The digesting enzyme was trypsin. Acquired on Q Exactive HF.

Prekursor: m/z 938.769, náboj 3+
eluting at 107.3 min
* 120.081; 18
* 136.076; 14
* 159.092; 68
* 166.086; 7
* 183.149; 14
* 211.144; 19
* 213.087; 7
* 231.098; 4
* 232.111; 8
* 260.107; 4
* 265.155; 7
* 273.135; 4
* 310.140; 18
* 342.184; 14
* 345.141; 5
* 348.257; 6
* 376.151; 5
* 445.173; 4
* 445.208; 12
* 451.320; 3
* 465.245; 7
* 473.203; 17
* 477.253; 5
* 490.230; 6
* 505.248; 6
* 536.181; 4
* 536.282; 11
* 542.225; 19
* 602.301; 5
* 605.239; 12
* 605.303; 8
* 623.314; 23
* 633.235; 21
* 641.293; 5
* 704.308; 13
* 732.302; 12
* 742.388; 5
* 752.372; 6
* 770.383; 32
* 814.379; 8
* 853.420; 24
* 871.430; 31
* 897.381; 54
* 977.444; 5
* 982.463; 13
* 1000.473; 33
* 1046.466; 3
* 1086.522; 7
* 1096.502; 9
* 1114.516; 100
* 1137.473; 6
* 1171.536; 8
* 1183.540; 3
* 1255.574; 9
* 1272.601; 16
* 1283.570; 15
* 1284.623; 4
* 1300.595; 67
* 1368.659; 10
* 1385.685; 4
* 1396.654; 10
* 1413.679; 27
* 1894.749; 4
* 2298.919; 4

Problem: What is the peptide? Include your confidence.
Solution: [+304.2071]-C[+57.0215]ASFTENWLPIMYPPDYC[+57.0215]VF
Posterior probability: 99%

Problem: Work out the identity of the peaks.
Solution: 166.086 -> y1; 265.155 -> y2; 897.381 -> y7; 465.245 -> b1; 536.282 -> b2; 623.314 -> b3; 770.383 -> b4; 871.430 -> b5; 1000.473 -> b6; 1114.516 -> b7; 1300.595 -> b8; 1413.679 -> b9; 605.303 -> b3-H2O; 752.372 -> b4-H2O; 853.420 -> b5-H2O; 982.463 -> b6-H2O; 1096.502 -> b7-H2O; 1283.570 -> b8-NH3; 1396.654 -> b9-NH3; 742.388 -> a4; 1086.522 -> a7; 1272.601 -> a8; 1385.685 -> a9; 183.149 -> internal LP-CO; 211.144 -> internal LP; 213.087 -> internal PD; 231.098 -> internal TE; 232.111 -> internal C[+57.0215]V-CO; 260.107 -> internal C[+57.0215]V; 310.140 -> internal PPD; 342.184 -> internal PIM; 345.141 -> internal TEN; 376.151 -> internal PDY; 473.203 -> internal YPPD; 505.248 -> internal PIMY; 536.181 -> internal PDYC[+57.0215]; 602.301 -> internal PIMYP; 633.235 -> internal PPDYC[+57.0215]; 732.302 -> internal PPDYC[+57.0215]V; 120.081 -> Imm-F; 136.076 -> Imm-Y; 159.092 -> Imm-W

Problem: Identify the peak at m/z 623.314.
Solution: You are looking at b3 at m/z 623.314, which corresponds to the first 3 residues (CAS), charge 1+.

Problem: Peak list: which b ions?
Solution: b1, b2, b3, b4, b5, b6, b7, b8 and b9.